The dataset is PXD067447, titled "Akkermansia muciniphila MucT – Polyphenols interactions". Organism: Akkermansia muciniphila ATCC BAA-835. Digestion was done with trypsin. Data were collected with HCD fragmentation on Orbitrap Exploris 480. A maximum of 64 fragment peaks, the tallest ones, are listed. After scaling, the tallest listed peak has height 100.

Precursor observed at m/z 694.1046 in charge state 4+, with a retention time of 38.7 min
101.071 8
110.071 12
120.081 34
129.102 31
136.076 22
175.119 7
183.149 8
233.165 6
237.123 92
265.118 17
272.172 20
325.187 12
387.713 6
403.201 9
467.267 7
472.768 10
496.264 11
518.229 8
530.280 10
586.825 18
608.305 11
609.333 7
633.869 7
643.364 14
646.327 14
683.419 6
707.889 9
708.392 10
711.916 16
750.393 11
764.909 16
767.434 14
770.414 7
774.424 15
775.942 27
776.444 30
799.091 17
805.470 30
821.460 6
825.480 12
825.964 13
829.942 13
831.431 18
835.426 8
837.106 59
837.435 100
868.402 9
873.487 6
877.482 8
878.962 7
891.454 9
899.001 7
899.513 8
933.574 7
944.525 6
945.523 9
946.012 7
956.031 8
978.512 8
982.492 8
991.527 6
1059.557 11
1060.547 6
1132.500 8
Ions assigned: 120.081 [F immonium] | 136.076 [Y immonium] | 175.119 [y1] | 237.123 [a2] | 265.118 [b2] | 387.713 [y7(2+)] | 403.201 [y4] | 472.768 [y9(2+)] | 518.229 [y5] | 530.280 [y10(2+)] | 586.825 [y11(2+)] | 643.364 [y12(2+)] | 646.327 [y6] | 707.889 [y13(2+)] | 708.392 [y13(2+)+i] | 764.909 [y14(2+)] | 774.424 [y7] | 799.091 [y21(3+)] | 821.460 [y15(2+)] | 837.106 [y22(3+)] | 837.435 [y22(3+)+i] | 873.487 [y8] | 878.962 [y16(2+)] | 891.454 [y23(3+)] | 944.525 [y9] | 1059.557 [y10] | 1132.500 [b9]
Peptide candidates: {"TYNFTRYADLNELLDAVKKDNGGR": "very high, 99%"}
Mods: none
Mass error: +2.2 ppm
Intensity explained: 55%
Source protein: Alcohol dehydrogenase zinc-binding domain protein (Amuc_2116, B2UPP7)
Observed mass: 2772.389 Da
Order taken from the database: F4-A8, N21-G23